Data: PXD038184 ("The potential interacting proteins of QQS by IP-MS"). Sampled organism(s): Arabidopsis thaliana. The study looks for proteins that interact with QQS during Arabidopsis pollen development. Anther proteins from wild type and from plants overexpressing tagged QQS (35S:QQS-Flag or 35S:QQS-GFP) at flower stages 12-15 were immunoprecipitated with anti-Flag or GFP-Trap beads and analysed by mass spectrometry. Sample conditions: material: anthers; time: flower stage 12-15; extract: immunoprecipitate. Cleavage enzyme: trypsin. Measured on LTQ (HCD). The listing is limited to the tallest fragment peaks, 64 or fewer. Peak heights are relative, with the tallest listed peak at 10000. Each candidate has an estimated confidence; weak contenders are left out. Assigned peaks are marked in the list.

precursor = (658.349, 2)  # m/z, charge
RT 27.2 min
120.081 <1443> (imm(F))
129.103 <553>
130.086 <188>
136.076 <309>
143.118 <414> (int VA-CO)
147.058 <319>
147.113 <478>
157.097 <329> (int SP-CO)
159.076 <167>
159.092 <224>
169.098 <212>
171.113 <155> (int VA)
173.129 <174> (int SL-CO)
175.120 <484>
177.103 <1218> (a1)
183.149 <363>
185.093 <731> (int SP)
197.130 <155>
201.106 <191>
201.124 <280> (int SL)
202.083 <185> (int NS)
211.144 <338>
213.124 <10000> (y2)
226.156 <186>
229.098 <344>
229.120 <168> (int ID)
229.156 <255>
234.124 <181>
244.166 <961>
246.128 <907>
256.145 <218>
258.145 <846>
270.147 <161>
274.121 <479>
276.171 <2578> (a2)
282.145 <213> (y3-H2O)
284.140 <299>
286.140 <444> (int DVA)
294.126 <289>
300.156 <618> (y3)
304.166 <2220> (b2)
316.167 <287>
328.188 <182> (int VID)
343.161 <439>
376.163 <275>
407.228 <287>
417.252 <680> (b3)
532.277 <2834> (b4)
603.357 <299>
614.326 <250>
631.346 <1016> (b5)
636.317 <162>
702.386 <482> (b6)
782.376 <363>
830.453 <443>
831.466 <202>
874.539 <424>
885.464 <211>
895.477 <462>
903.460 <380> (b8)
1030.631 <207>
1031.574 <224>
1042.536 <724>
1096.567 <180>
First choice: [+57.0215]-FVIDVANSLSPP
Confidence in the match: moderate, 75%
Lower-ranked matches: none close